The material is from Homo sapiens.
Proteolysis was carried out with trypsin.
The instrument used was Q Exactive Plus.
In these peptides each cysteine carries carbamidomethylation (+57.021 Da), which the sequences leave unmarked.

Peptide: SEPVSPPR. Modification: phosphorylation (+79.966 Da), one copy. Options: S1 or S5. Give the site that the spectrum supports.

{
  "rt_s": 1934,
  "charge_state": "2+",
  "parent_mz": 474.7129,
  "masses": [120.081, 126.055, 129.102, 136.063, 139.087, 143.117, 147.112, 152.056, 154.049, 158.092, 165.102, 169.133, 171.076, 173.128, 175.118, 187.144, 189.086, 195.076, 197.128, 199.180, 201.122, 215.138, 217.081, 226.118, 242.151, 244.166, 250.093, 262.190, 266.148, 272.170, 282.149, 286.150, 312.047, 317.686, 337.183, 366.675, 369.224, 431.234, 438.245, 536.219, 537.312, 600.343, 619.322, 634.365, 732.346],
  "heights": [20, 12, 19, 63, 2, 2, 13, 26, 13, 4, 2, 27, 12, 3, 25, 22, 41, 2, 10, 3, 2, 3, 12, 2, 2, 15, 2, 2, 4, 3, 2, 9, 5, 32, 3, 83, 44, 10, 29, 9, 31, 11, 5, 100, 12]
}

Putting the modification on S5 matches b2+ at 217.081, y6++ at 366.675 and y6+ at 732.346; putting it on S1 does not. S5 is the site: SEPVS[+79.9663]PPR.

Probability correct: 0.99
Fragment matches:
y1-NH3+: 158.092
PV-CO internal: 169.133
y1+: 175.118
a2+: 189.086
PV internal: 197.128
b2+: 217.081
y2+: 272.170
y6-H3PO4++: 317.686
y6++: 366.675
y3+: 369.224
y4-H3PO4+: 438.245
y4+: 536.219
y5-H3PO4+: 537.312
y6-H3PO4+: 634.365
y6+: 732.346